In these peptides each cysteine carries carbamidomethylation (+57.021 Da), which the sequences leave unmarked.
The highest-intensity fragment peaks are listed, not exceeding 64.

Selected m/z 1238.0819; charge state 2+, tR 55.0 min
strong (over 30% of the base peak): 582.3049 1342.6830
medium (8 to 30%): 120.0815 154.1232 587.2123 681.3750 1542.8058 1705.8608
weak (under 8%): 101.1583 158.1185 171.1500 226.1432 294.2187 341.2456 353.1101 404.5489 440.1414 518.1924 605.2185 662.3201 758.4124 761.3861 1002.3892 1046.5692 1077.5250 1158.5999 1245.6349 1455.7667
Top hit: EDGSFSFYSLPSGGYTVVPFYR, 90%
Calculated mass: 2474.1430 Da | Matched intensity: 79% | Protein match: BOS complex subunit NOMO1 (Nomo1, Q6GQT9)
Peak labels: 582.3049 = y4+ | 681.3750 = y5+ +V | 1158.5999 = y10+ | 1245.6349 = y11+ +S | 1342.6830 = y12+ +P | 1455.7667 = y13+ +L | 1542.8058 = y14+ +S | 1705.8608 = y15+ +Y | 518.1924 = b5-H2O+ | 605.2185 = b6-H2O+ | 1002.3892 = b9-H2O+ | 120.0815 = imm(F)

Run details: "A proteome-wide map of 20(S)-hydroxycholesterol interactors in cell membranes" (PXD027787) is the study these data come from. The sample derives from Mus musculus. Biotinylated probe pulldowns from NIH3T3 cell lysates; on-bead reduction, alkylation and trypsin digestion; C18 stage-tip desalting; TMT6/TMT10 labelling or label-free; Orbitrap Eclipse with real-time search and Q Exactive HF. Sample details: strain: NIH3T3; material: cell lysate; extract: biotinylated 20(S)-hydroxycholesterol probe pulldown. enzyme=trypsin. Fragmentation type: HCD.